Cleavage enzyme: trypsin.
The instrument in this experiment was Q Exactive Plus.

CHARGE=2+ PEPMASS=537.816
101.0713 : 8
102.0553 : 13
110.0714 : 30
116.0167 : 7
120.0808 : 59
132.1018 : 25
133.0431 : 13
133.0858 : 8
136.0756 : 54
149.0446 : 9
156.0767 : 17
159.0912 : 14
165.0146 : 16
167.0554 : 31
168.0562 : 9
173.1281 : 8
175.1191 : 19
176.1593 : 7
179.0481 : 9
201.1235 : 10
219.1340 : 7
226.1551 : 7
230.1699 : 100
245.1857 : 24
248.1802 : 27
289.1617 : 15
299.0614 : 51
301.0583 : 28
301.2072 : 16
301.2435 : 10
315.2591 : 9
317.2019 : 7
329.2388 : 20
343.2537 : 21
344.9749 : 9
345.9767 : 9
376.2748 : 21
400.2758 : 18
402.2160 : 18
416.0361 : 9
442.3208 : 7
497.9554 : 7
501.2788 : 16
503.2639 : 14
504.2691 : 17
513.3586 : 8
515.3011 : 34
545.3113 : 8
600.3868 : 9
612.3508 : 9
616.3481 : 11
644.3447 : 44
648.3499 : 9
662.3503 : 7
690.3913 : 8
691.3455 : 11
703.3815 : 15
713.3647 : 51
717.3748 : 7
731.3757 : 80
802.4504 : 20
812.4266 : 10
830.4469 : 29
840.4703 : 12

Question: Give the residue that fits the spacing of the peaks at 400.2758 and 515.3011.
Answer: Spacing 115.0253 -> aspartate (D), residue mass 115.0269.

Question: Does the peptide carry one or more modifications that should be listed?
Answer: Affirmative: a TMT 6/10/11-plex tag on the N-terminus.

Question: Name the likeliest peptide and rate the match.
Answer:
- (+229.16)-AVDESVLL, probability 99%

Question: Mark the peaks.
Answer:
102.0553	imm E
132.1018	y1
230.1699	whole tag
245.1857	y2
301.2072	b1
400.2758	b2
515.3011	b3
616.3481	a4
644.3447	b4
703.3815	a5
713.3647	b5-H2O
731.3757	b5
802.4504	a6
812.4266	b6-H2O
830.4469	b6